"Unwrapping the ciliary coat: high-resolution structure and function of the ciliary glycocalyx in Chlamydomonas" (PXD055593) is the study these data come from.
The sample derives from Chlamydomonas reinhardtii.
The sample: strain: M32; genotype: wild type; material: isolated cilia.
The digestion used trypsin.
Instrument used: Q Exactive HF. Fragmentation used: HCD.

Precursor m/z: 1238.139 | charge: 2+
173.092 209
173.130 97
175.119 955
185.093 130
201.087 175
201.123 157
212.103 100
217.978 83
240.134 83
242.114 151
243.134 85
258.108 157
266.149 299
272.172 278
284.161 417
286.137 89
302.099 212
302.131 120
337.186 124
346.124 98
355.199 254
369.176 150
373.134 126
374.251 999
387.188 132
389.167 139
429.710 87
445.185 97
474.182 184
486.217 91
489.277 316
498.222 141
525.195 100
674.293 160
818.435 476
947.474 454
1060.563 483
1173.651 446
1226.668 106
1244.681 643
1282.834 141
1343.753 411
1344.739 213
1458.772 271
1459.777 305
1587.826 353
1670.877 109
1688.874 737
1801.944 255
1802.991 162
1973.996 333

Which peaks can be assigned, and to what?
y(1) +R (175.119), y(3) +AK (374.251), y(4) +D (489.277), y(7) +SLE (818.435), y(8) +E (947.474), y(9) +I (1060.563), y(10) +L (1173.651), y(11) +A (1244.681), y(12) +V (1343.753), y(13) +D (1458.772), y(14) +E (1587.826), y(15) +T (1688.874), y(16) +I (1801.944), y(18) +GD (1973.996), b(2) +LS (201.123), b(7) (674.293), y(11)-H2O (1226.668), b(3)-H2O (284.161), b(4)-H2O (355.199), a(2) (173.130), internal TA (173.092), internal AE (201.087), internal IE (243.134), internal AEG (258.108), internal GDI (286.137), internal EGD (302.099), internal TED (346.124), internal AEGD (373.134), internal GDIT (387.188), internal STAE (389.167), y(13) 13C (1459.777)

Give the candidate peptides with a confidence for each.
* LSTAEGDITEDVALIESLEDAKR, probability 99%